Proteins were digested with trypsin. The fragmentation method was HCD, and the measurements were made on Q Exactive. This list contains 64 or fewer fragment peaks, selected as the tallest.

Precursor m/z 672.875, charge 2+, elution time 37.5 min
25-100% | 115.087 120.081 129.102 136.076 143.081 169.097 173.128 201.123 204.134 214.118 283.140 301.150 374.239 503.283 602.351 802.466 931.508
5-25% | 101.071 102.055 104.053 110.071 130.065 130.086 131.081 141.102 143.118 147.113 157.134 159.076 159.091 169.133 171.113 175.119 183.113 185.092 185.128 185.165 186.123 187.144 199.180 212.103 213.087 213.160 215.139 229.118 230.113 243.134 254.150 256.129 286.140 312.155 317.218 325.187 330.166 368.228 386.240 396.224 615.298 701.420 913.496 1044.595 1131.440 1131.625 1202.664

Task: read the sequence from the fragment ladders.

The precursor at m/z 672.875, charge 2+, has a neutral mass of 1343.735 Da.

y ions: C-terminus first, starting mass water plus a proton (19.018):
y1 147.113: +128.095 = K
y2 204.134: +57.021 = G
y3 317.218: +113.084 = L/I
y4 374.239: +57.021 = G
y5 503.283: +129.044 = E
y6 602.351: +99.068 = V
y7 701.420: +99.069 = V
y8 802.466: +101.046 = T
y9 931.508: +129.042 = E
y10 1044.595: +113.087 = L/I
y11 1131.625: +87.030 = S
y12 1202.664: +71.039 = A
The whole peptide (MH+) lies 142.08 above the last y ion, matching a mass that would fit A + A

Stepping through the b ions from the N-terminus, beginning from a proton (1.007):
b2 143.081: +142.074 = a mass that would fit A + A
b3 214.118: +71.037 = A
b4 301.150: +87.032 = S

What the steps support is <142.074>ASLETVVEGLGK; they leave the rest open. Leu and Ile weigh the same, so both are written L.

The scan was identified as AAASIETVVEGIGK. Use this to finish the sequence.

The gap of 142.074 is AA, calculated 142.074.
Total: 1343.730 Da calculated, 1343.735 Da from the precursor.

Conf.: 99%
Ions assigned: y1 +K = 147.113 | y2 +G = 204.134 | y3 +I = 317.218 | y4 +G = 374.239 | y5 +E = 503.283 | y6 +V = 602.351 | y7 +V = 701.420 | y8 +T = 802.466 | y9 +E = 931.508 | y10 +I = 1044.595 | y11 +S = 1131.625 | y12 +A = 1202.664 | b2 +AA = 143.081 | b3 +A = 214.118 | b4 +S = 301.150 | y1-H2O = 129.102 | y1-NH3 = 130.086 | y9-H2O = 913.496 | b4-H2O = 283.140 | b5-H2O = 396.224 | a2 = 115.087 | a3 = 186.123 | AS-CO internal = 131.081 | GI-CO internal = 143.118 | AS internal = 159.076 | GI internal = 171.113 | SI-CO internal = 173.128 | SI-H2O internal = 183.113 | SI internal = 201.123 | AAS-H2O internal = 212.103 | IE-CO internal = 215.139 | VE internal = 229.118 | AAS internal = 230.113 | IE internal = 243.134 | VEG internal = 286.140 | SIE-H2O internal = 312.155 | SIE internal = 330.166 | immonium E = 102.055